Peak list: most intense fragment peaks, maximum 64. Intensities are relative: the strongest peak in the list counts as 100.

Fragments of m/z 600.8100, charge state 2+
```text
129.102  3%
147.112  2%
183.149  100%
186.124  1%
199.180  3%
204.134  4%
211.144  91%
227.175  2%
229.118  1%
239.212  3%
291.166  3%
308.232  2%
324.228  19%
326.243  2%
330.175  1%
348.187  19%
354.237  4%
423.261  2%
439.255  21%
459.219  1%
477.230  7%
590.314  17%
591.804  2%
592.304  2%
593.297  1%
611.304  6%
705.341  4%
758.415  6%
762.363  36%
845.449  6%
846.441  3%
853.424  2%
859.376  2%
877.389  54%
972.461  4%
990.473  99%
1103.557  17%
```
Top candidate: PLLDGDLEGSGK
Est. probability: 99%
Not ruled out: none close
Intensity explained: 95%
From protein: 5'-AMP-activated protein kinase subunit gamma-2 (PRKAG2, Q9UGJ0)
Residues: 46-57
Stretches of unproven order: none
Peak assignments: 129.102 y1-H2O+, 147.112 y1+, 183.149 a2+, 186.124 y2-H2O+, 199.180 LL-CO internal, 204.134 y2+, 211.144 b2+, 227.175 LL internal, 229.118 LD internal, 291.166 y3+, 324.228 b3+, 330.175 y4-H2O+, 348.187 y4+, 439.255 b4+, 459.219 y5-H2O+, 477.230 y5+, 590.314 y6+, 591.804 prec-H2O++, 592.304 prec-H2O++ 13C, 593.297 b6-H2O+, 611.304 b6+, 705.341 y7+, 762.363 y8+, 853.424 b8+, 859.376 y9-H2O+, 877.389 y9+, 972.461 y10-H2O+, 990.473 y10+, 1103.557 y11+

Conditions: Derived from Homo sapiens. Ions fragmented via HCD.